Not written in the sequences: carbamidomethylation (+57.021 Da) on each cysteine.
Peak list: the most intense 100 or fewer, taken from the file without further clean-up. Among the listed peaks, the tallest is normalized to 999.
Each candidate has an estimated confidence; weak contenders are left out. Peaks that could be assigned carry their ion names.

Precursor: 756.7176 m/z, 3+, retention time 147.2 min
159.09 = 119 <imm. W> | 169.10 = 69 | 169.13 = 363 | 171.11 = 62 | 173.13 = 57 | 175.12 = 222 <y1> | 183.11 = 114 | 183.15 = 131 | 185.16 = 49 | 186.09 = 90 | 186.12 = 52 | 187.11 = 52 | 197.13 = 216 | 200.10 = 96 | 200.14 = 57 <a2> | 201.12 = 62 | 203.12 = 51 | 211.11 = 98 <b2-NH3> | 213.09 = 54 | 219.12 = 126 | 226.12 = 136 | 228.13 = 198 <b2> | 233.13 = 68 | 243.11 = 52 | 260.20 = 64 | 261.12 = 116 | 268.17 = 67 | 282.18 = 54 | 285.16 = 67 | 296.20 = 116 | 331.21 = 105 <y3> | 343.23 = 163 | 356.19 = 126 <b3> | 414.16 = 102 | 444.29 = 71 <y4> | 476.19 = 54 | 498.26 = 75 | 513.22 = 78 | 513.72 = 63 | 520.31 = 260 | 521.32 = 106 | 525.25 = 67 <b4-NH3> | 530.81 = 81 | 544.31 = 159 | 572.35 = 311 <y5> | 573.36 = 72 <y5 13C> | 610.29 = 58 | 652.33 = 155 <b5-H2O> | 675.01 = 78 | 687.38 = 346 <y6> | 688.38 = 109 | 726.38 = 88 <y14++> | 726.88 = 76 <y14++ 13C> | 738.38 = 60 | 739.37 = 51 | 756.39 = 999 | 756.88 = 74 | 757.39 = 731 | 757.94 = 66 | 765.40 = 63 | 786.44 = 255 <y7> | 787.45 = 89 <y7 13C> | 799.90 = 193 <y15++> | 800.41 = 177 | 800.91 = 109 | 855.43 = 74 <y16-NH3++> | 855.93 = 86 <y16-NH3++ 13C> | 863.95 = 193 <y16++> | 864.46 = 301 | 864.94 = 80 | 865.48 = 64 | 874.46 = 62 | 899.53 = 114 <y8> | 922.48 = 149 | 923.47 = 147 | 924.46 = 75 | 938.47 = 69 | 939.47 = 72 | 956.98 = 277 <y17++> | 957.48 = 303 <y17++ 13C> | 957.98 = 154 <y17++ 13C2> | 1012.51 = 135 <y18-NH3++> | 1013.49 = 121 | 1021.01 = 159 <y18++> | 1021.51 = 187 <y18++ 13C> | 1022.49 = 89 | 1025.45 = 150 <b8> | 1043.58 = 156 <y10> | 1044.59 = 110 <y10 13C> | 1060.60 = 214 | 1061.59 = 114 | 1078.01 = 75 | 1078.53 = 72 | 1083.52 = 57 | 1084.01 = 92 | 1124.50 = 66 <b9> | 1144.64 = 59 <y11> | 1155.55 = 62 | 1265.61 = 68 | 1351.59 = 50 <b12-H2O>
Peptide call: LNQWQFADVTGSLVDQLGVR + a sodium ion in place of a proton (+21.982 Da) (site open) [0.90]
From protein: Alkyl hydroperoxide reductase C (ahpC, Q1LLZ7) | Protein positions: 102-121 | Taxon: Cupriavidus metallidurans | Precursor neutral mass: 2267.131 Da

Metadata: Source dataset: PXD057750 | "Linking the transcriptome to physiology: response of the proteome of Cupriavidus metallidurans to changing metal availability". Sample organism: Cupriavidus metallidurans CH34. Conditions of this sample: medium: Tris-buffered mineral salt medium with sodium gluconate. The peptides result from digestion with trypsin. Instrument: Orbitrap Exploris 480, HCD.